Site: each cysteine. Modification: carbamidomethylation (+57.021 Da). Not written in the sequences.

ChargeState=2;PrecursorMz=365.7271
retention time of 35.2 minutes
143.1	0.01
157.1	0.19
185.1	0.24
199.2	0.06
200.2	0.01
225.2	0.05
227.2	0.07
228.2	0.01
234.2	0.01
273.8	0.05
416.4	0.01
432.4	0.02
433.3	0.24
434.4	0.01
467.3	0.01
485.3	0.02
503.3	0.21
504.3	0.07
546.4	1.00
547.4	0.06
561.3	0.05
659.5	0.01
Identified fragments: 234.2 -> y2 +SK; 433.3 -> y4 +AQ; 546.4 -> y5 +L; 273.8 -> y5 2+; 185.1 -> b2 +AL; 157.1 -> a2; 434.4 -> y4 isotope; 547.4 -> y5 isotope
What it could be: {"ALLAQSK": "95%"}
Calculated monoisotopic mass: 729.4385 Da | Error: +1.6 ppm | Backbone bonds with an ion: 3 of 6 | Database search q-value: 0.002 | Residues the ladder does not order: A1-L2, A4-Q5, S6-K7

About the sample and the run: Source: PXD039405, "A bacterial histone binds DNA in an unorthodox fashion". The sample: organism: Bdellovibrio bacteriovorus; material: cells; extract: sucrose gradient top fraction (soluble cytosolic proteins); method: LTQ Orbitrap Velos, CID, 120 min stepped gradient. Proteolytic enzyme: trypsin. Fragmentation was done with CID. Fragments were measured at unit resolution, so match them within 0.5 m/z.